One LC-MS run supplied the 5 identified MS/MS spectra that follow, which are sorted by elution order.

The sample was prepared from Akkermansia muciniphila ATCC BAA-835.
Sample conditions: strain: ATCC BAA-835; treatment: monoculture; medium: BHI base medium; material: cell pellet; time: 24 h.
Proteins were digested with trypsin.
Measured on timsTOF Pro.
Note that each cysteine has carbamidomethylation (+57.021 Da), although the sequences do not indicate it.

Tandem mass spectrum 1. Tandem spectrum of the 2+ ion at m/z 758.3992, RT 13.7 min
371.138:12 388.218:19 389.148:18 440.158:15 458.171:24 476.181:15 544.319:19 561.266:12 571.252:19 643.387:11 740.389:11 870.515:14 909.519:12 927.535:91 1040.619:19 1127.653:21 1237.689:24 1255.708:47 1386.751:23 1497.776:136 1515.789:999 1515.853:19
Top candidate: EMQSLGLNVRPGSK, 99%
Modifications: none | Measured neutral mass: 1514.784 Da
Interpreted peaks:
1515.789 → parent
927.535 → y9
1255.708 → y12
458.171 → b4-H2O
1237.689 → y12-H2O
1386.751 → y13
1127.653 → y11
388.218 → y4
544.319 → y5
1040.619 → y10
571.252 → b5-H2O
389.148 → b3
476.181 → b4
870.515 → y8
371.138 → b3-H2O
909.519 → y9-H2O
643.387 → y6

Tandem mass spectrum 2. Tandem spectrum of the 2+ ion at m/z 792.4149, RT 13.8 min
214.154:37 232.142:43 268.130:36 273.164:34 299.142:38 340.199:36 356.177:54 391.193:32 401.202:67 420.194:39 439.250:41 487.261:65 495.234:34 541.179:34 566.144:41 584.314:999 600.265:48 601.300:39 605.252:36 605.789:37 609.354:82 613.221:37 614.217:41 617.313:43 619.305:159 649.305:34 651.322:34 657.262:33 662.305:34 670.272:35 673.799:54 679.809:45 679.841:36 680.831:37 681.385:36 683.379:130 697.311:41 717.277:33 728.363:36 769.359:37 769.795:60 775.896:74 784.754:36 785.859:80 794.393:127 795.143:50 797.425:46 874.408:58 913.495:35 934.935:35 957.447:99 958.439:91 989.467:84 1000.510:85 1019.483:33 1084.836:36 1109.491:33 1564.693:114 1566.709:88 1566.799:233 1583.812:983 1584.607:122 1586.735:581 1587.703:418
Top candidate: IIEGTICNVPPTGGR, 90%
Modifications: only the fixed ones | Measured neutral mass: 1582.815 Da
Interpreted peaks:
584.314 → y6
1583.812 → parent
683.379 → y7
957.447 → y9
1000.510 → b9
609.354 → b6-H2O
401.202 → int IEGT
487.261 → y5
797.425 → y8
232.142 → y2

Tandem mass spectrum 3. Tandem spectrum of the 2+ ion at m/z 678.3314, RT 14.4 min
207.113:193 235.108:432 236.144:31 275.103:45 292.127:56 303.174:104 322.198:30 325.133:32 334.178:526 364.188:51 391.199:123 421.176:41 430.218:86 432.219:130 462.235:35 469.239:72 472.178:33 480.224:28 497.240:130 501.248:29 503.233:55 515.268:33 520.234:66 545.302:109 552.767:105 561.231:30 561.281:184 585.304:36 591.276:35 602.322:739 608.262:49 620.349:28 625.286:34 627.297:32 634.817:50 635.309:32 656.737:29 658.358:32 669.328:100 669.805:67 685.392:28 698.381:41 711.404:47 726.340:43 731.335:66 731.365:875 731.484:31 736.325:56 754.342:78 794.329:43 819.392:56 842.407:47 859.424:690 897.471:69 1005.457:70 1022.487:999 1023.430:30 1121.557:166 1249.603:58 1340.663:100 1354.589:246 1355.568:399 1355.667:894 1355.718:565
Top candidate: SFVYQEGLEQR, 99%
Modifications: none | Measured neutral mass: 1354.648 Da
Interpreted peaks:
1022.487 → y8
731.365 → y6
602.322 → y5
859.424 → y7
334.178 → b3
235.108 → b2
207.113 → a2
561.281 → y9^2
1121.557 → y9
497.240 → b4
432.219 → y3
391.199 → int VYQ
545.302 → y4
552.767 → y9-NH3^2
303.174 → y2
669.328 → parent-H2O^2
430.218 → y7^2
754.342 → b6
1005.457 → y8-NH3
736.325 → b6-H2O
292.127 → int YQ
503.233 → y8-NH3^2
634.817 → y10^2
608.262 → b5-NH3
842.407 → y7-NH3
794.329 → b7-NH3
726.340 → a6
585.304 → y5-NH3
625.286 → b5

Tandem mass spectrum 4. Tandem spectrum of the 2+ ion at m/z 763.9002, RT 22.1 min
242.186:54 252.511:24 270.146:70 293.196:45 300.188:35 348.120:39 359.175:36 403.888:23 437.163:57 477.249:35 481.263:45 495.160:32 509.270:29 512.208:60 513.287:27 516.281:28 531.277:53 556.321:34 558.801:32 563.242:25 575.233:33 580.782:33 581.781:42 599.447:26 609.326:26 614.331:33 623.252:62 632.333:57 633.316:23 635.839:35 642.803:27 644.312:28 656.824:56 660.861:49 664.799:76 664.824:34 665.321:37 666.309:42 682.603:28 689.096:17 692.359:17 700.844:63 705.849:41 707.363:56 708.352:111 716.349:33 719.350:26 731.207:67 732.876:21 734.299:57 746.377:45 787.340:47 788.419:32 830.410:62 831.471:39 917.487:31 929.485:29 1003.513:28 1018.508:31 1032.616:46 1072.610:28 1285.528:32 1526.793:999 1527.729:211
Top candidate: LKCWELVEVLTH, 90%
Modifications: only the fixed ones | Measured neutral mass: 1525.786 Da
Interpreted peaks:
1526.793 → parent
830.410 → b6
707.363 → y11^2
242.186 → b2
635.839 → b10^2
929.485 → b7

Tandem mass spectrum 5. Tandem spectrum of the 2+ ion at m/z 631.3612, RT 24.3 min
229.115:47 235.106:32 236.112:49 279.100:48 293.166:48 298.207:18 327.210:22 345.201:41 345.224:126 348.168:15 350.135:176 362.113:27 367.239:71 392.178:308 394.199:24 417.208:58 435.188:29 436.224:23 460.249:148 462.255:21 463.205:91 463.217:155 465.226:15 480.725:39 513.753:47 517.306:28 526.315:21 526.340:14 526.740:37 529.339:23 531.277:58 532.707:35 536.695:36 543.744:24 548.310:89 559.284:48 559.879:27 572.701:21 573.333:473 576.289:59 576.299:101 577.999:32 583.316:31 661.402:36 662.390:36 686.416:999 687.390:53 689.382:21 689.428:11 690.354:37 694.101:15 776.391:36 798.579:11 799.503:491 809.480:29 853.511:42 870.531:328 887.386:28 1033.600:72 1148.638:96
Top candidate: IDYALLLDGLR, 99%
Modifications: none | Measured neutral mass: 1260.708 Da
Interpreted peaks:
686.416 → y6
799.503 → y7
573.333 → y5
870.531 → y8
392.178 → b3
350.135 → int DYA
463.217 → b4
460.249 → y4
345.224 → y3
576.299 → b5
1148.638 → y10
1033.600 → y9
229.115 → b2
853.511 → y8-NH3
235.106 → int YA
517.306 → y9^2
327.210 → y3-H2O
689.382 → b6